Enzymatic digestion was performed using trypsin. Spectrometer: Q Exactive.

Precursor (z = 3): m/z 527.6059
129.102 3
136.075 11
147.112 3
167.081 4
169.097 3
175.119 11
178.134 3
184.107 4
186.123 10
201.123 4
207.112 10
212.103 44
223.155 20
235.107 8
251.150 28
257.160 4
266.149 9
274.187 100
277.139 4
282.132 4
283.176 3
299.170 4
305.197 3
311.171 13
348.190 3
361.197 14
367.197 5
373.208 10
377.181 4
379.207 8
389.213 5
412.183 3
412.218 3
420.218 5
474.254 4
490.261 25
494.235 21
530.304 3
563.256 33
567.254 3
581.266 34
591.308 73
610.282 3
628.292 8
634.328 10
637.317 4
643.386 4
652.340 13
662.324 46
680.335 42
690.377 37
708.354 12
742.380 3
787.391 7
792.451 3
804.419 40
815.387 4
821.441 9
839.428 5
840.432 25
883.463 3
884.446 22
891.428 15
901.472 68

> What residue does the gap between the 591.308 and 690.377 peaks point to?
Delta = 99.069; match: valine (V) (residue mass 99.068).

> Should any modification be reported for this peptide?
Nope.

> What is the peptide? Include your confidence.
HIQDSVPNVTTDVR
How sure: 0.99
Also possible: -

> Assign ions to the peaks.
- 175.119: y1+
- 184.107: int PN-CO
- 201.123: int VT
- 212.103: int PN
- 223.155: a2+
- 251.150: b2+
- 257.160: y2-NH3+
- 274.187: y2+
- 282.132: b5-H2O++
- 311.171: int VPN
- 361.197: b3-H2O+
- 379.207: b3+
- 389.213: y3+
- 412.218: int PNVT
- 490.261: y4+
- 494.235: b4+
- 563.256: b5-H2O+
- 581.266: b5+
- 591.308: y5+
- 628.292: int PNVTTD
- 652.340: a6+
- 662.324: b6-H2O+
- 680.335: b6+
- 690.377: y6+
- 787.391: y7-NH3+
- 804.419: y7+
- 883.463: y8-H2O+
- 884.446: y8-NH3+
- 891.428: b8+
- 901.472: y8+

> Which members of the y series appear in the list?
y1, y2, y3, y4, y5, y6, y7 and y8.